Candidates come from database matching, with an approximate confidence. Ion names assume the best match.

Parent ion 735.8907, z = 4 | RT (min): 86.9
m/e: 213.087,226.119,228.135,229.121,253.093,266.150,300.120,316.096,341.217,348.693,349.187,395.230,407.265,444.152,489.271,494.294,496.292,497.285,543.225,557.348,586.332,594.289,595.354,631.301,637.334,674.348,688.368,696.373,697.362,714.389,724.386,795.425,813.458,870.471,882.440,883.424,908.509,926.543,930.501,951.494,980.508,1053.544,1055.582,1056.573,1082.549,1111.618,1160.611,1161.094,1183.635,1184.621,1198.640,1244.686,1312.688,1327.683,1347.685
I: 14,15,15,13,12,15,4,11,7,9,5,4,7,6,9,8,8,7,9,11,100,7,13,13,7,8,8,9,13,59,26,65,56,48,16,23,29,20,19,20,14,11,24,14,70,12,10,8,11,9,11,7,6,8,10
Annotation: {"y3": 407.265, "y4": 494.294, "y5": 595.354, "y6": 724.386, "y7": 795.425, "y8": 908.509, "y9": 1055.582, "y11": 1183.635, "y12": 1312.688, "b5": 557.348, "b8": 870.471, "b10": 1082.549, "b13": 1347.685, "b13 2+": 674.348, "int. PPA": 266.150}
What it could be:
#1 TVTRVPSEPDPPAPLAEGAFLAETSFLK (90%)
Modified residues: none | Theoretical neutral mass: 2939.5280 Da | Matched intensity: 36% | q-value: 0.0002 | Protein match: Zinc finger protein 687 (Znf687, Q9D2D7) | Residues: 345-372 | Protein's organism: Mus musculus

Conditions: The sample was sourced from Mus musculus. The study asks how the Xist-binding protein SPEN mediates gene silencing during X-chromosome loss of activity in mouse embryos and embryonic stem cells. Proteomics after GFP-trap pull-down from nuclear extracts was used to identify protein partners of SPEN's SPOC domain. The sample: material: nuclear extract; extract: GFP-trap immunoprecipitate. Proteolysis was carried out with trypsin. Fragment spectra were generated by HCD and measured on Q Exactive HF-X.